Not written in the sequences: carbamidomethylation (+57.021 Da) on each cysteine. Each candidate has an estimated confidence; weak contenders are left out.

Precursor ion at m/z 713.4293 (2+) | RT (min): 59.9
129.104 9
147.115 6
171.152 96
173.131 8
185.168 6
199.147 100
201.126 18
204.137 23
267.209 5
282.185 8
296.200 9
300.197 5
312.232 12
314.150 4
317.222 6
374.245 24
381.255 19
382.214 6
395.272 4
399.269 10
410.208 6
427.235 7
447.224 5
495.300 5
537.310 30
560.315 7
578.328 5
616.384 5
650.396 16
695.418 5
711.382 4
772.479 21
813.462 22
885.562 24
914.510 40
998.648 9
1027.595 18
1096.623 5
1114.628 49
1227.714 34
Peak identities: 129.104 = y1-H2O, 147.115 = y1, 171.152 = a2, 173.131 = int(IS-CO), 199.147 = b2, 201.126 = int(IS), 204.137 = y2, 300.197 = y3-NH3, 312.232 = b3, 317.222 = y3, 374.245 = y4, 381.255 = b4-H2O, 399.269 = b4, 537.310 = y5, 650.396 = y6, 813.462 = y7, 914.510 = y8, 1027.595 = y9, 1096.623 = y10-H2O, 1114.628 = y10, 1227.714 = y11
Peptide matches:
1. VVISLTYIYGIGK - very high, 99%
PTMs: none
Calculated monoisotopic mass: 1424.8279 Da
Precursor error: +11.3 ppm
Neutral mass: 1424.844 Da

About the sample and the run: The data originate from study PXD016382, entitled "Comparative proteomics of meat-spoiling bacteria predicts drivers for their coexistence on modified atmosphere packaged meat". Experimental condition: material: bacterial cells; medium: meat simulation medium; time: exponential growth phase. Peptides were generated by digestion with trypsin. Data were collected with HCD fragmentation on Q Exactive HF-X.